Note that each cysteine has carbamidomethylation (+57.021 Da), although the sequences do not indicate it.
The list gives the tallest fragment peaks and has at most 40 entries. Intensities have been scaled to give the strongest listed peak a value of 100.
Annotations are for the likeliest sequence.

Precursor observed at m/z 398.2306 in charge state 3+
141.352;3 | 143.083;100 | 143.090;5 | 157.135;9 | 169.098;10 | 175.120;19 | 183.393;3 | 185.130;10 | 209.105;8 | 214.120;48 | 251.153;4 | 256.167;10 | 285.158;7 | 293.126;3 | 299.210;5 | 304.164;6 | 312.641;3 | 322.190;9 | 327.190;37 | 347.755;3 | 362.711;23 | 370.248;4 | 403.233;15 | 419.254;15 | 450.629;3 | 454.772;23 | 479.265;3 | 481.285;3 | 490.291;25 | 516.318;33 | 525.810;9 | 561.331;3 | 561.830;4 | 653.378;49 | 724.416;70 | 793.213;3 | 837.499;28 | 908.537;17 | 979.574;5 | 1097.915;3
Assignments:
m/z 175.120: y1
m/z 304.164: y2
m/z 403.233: y3
m/z 516.318: y4
m/z 653.378: y5
m/z 327.190: y5++
m/z 724.416: y6
m/z 362.711: y6++
m/z 837.499: y7
m/z 419.254: y7++
m/z 908.537: y8
m/z 454.772: y8++
m/z 979.574: y9
m/z 490.291: y9++
m/z 525.810: y10++
m/z 561.331: y11++
m/z 143.083: b2
m/z 214.120: b3
m/z 285.158: b4
m/z 481.285: y9-H2O++
m/z 157.135: internal AL-CO
m/z 185.130: internal AL
m/z 209.105: internal AH
m/z 251.153: internal HL
m/z 256.167: internal AAL
m/z 322.190: internal LAH
m/z 479.265: internal HLVE
m/z 561.830: y11++ M+1
Peptide: AAAAALAHLVER, 99%
Modified residues: none | Chemical formula: C52H89N17O15 | Error: -2.0 ppm | Cleavages seen: 11 of 11 | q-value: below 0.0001 | Source protein: EIF-2-alpha kinase activator GCN1 (LOC113504678, A0A7E5WRW0) | Species: Trichoplusia ni | Precursor neutral mass: 1191.670 Da | Order taken from the database: none

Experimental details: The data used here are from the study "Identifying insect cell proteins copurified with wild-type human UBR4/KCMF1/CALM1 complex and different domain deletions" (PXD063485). Derived from Trichoplusia ni. Experimental condition: strain: High Five cells; material: purified recombinant human UBR4/KCMF1/CALM1 complex with copurified insect proteins; extract: HisTrap affinity and size-exclusion purification. The enzyme used for digestion was trypsin. Spectra were recorded on Orbitrap Exploris 480 using HCD fragmentation.